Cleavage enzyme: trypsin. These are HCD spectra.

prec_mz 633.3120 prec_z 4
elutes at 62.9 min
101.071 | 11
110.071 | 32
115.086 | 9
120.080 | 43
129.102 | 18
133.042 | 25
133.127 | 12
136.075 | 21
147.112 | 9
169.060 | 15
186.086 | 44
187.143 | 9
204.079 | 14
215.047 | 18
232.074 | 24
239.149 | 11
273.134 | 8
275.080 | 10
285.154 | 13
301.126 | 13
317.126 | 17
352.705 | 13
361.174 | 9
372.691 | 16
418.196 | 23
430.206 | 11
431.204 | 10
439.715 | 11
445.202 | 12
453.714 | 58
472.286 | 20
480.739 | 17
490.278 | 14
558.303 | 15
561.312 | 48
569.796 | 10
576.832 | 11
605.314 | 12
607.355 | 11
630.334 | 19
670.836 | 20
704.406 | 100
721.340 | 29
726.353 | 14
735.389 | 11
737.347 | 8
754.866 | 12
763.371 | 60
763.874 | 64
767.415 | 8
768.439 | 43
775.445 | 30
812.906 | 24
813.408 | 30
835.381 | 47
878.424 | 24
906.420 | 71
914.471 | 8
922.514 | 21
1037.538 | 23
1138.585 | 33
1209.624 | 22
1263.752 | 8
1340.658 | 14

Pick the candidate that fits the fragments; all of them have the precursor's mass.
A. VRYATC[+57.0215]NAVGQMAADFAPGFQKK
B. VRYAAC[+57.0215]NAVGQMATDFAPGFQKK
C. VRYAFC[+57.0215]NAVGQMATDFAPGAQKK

VRYAAC[+57.0215]NAVGQMATDFAPGFQKK, labeled B.

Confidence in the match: confident, 99%
Matched peaks: 147.112 y1, 607.355 y5, 704.406 y6, 352.705 y6 2+, 775.445 y7, 922.514 y8, 1037.538 y9, 1138.585 y10, 569.796 y10 2+, 1209.624 y11, 605.314 y11 2+, 1340.658 y12, 670.836 y12 2+, 763.371 y14 2+, 812.906 y15 2+, 490.278 b4, 561.312 b5, 721.340 b6, 361.174 b6 2+, 835.381 b7, 418.196 b7 2+, 906.420 b8, 453.714 b8 2+, 129.102 y1-H2O, 726.353 y13-NH3 2+, 754.866 y14-NH3 2+, 239.149 b2-NH3, 120.080 b2-NH3 2+, 445.202 b8-NH3 2+, 878.424 a8, 186.086 internal-NA, 204.079 internal-AC[+57.0215]-CO, 232.074 internal-AC[+57.0215], 275.080 internal-C[+57.0215]N, 285.154 internal-NAV, 317.126 internal-GQM, 430.206 internal-PGFQ, 558.303 internal-PGFQK, 101.071 Q immonium, 133.042 C(cam) immonium, 136.075 Y immonium, 763.874 y14 2+ M+1, 813.408 y15 2+ M+1